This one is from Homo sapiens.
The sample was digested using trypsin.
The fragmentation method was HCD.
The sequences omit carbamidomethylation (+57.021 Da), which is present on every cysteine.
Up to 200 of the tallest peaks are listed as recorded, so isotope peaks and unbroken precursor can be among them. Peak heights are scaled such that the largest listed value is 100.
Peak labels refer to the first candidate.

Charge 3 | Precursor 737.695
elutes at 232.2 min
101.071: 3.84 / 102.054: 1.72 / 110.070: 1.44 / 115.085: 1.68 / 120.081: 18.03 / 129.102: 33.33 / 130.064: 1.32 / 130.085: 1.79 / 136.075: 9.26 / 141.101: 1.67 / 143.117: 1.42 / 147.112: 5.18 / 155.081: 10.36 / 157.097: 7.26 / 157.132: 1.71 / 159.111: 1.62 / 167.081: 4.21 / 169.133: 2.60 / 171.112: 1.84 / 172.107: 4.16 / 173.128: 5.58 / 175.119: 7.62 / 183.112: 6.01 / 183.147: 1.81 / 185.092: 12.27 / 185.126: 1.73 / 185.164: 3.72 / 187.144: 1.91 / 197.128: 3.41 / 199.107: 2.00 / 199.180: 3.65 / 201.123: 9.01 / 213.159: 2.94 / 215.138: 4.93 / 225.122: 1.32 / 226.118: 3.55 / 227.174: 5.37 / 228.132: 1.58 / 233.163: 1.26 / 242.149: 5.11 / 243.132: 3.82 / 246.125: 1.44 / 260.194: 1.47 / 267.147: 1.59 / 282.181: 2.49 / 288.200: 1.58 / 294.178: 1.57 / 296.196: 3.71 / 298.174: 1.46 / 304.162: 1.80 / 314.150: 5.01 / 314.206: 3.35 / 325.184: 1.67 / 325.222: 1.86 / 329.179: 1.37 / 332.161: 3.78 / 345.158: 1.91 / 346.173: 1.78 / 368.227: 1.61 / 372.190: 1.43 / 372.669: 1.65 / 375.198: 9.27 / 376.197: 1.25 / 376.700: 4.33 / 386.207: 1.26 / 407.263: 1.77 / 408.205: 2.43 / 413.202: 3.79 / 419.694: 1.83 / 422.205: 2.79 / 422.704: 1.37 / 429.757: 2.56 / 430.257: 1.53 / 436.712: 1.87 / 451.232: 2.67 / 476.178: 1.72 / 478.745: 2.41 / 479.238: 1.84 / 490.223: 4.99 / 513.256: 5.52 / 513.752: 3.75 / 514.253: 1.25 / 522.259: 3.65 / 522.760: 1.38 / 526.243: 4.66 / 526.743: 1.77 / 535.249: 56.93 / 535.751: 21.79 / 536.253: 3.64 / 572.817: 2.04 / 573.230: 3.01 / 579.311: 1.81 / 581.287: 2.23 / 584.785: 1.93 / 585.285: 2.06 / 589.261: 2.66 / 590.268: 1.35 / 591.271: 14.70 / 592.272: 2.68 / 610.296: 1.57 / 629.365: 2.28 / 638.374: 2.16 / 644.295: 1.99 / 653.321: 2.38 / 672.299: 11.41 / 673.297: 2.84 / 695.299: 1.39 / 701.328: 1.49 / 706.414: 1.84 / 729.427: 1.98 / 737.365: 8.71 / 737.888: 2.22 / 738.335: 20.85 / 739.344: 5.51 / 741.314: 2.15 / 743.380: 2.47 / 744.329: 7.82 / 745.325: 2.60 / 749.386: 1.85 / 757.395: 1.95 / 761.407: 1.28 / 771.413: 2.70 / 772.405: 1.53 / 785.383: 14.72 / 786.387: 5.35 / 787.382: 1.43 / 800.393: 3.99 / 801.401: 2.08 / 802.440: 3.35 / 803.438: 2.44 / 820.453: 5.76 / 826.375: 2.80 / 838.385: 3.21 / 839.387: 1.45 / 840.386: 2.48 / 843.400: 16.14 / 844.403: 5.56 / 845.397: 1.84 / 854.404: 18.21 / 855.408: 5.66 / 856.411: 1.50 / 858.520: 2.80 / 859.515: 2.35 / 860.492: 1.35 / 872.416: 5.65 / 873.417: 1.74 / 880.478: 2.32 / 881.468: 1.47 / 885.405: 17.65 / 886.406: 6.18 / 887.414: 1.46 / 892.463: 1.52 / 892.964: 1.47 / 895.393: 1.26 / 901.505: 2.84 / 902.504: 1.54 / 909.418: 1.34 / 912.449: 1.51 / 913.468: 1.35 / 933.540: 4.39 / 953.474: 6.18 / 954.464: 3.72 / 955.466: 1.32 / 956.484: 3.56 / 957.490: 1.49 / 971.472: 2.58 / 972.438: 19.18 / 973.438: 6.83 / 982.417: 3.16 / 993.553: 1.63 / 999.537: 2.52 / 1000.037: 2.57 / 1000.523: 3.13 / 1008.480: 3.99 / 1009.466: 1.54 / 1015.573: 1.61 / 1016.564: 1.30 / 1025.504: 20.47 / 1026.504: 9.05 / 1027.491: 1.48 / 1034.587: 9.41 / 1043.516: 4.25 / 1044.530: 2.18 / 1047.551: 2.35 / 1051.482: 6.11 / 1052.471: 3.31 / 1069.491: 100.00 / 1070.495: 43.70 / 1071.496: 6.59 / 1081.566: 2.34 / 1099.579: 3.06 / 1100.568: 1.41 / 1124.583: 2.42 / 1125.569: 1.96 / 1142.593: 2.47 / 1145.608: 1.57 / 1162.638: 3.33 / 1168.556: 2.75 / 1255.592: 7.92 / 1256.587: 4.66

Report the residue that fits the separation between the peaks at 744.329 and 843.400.
Delta = 99.071; match: valine (V) (residue mass 99.068).

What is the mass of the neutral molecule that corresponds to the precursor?
That works out to 2210.063 Da: (m/z − 1.00728) × 3.

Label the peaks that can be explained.
E immonium at 102.054, F immonium at 120.081, PS-CO internal at 157.097, PS-H2O internal at 167.081, PV-CO internal at 169.133, b(1) at 172.107, VT-CO internal at 173.128, y(1) at 175.119, VT-H2O internal at 183.112, PS internal at 185.092, VI-CO internal at 185.164, PV internal at 197.128, VT internal at 201.123, VI internal at 213.159, PVT internal at 298.174, y(2) at 304.162, PSF-H2O internal at 314.150, PSF internal at 332.161, b(3) at 368.227, b(6)(2+) at 372.669, y(3) at 375.198, b(7)-H2O(2+) at 413.202, b(7)(2+) at 422.205, b(7)(2+)+i at 422.704, VTDC internal at 476.178, b(8)(2+) at 478.745, y(4) at 490.223, b(9)-H2O(2+) at 513.256, b(9)(2+) at 522.259, b(9)(2+)+i at 522.760, y(9)-H2O(2+) at 526.243, y(9)-H2O(2+)+i at 526.743, y(9)(2+) at 535.249, y(9)(2+)+i at 535.751, y(9)(2+)+2i at 536.253, PVTDC internal at 573.230, y(10)(2+) at 584.785, y(10)(2+)+i at 585.285, y(5) at 591.271, y(5)+i at 592.272, PVTDCV internal at 672.299, PVTDCV internal+i at 673.297, PSFFTD internal at 695.299, b(6) at 744.329, b(7)-NH3 at 826.375, b(7) at 843.400, b(7)+i at 844.403, y(7) at 885.405, y(7)+i at 886.406, y(7)+2i at 887.414, b(17)(2+) at 954.464, b(8) at 956.484, b(8)+i at 957.490, y(8) at 972.438, y(8)+i at 973.438, b(9)-H2O at 1025.504, b(9)-H2O+i at 1026.504, b(9) at 1043.516, y(9)-H2O at 1051.482, y(9)-NH3 at 1052.471, y(9) at 1069.491, y(9)+i at 1070.495, y(9)+2i at 1071.496, b(10)-H2O at 1124.583, b(10)-NH3 at 1125.569, b(10) at 1142.593, y(10) at 1168.556, y(11) at 1255.592, y(11)+i at 1256.587

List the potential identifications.
1. [Carbamyl]-KPVTDCVISVPSFFTDAER: 99%